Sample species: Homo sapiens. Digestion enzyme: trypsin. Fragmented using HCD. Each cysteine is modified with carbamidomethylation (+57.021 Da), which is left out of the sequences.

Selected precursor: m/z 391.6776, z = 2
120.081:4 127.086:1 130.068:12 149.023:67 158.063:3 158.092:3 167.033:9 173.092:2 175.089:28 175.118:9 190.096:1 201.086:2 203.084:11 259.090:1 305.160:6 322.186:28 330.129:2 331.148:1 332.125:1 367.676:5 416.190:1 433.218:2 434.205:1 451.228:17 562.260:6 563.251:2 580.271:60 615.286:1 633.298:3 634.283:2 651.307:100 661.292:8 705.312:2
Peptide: MAEEFR, 0.99
Elemental formula: C33H51N9O11S
Precursor error: -2.8 ppm
Bond coverage: 5 of 5
Taxon: Homo sapiens
Observed mass: 781.341 Da
Order not fixed by the main ion series: none
Matched peaks: y5+ (651.307) | y4+ (580.271) | y2+ (322.186) | a2+ (175.089) | y3+ (451.228) | b2+ (203.084) | y1+ (175.118) | y4-H2O+ (562.260) | y2-NH3+ (305.160) | imm. F (120.081) | y1-NH3+ (158.092) | y5-H2O+ (633.298) | AE internal (201.086) | AEE internal (330.129) | y5-NH3+ (634.283) | y3-H2O+ (433.218) | AE-CO internal (173.092) | b3+ (332.125) | y3-NH3+ (434.205) | EE internal (259.090)